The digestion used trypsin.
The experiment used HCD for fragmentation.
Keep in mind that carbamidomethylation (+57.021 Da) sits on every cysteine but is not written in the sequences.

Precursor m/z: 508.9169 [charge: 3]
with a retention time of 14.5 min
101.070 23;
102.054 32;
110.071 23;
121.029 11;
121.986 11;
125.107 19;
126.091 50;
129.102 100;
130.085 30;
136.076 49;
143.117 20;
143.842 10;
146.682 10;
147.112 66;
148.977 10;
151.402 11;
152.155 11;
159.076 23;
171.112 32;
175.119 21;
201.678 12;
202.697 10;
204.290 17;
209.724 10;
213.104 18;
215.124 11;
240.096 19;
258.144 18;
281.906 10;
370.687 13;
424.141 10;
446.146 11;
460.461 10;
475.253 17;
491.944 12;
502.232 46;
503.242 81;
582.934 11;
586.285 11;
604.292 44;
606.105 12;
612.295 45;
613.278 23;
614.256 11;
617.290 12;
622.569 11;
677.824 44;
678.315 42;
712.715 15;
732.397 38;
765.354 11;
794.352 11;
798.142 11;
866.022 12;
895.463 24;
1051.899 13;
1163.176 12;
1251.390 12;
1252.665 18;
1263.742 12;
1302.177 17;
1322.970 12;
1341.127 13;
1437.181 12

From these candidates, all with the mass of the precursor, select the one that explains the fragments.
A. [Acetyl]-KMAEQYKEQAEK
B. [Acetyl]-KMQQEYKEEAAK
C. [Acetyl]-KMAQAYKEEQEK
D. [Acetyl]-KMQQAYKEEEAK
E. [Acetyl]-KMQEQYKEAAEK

Candidate A. Looking at matched b and y ions, we get 9 for A, 4 for B, 4 for C, 4 for D and 4 for E.

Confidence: very strong, 99%
Annotation: [(101.070, "imm. Q"), (102.054, "imm. E"), (129.102, "y1-H2O"), (130.085, "y1-NH3"), (136.076, "imm. Y"), (143.117, "a1"), (147.112, "y1"), (171.112, "b1"), (258.144, "y2-H2O"), (475.253, "y4"), (502.232, "b4"), (503.242, "precursor-NH3+++"), (586.285, "y5-H2O"), (604.292, "y5"), (612.295, "y10++"), (677.824, "y11++"), (732.397, "y6"), (895.463, "y7")]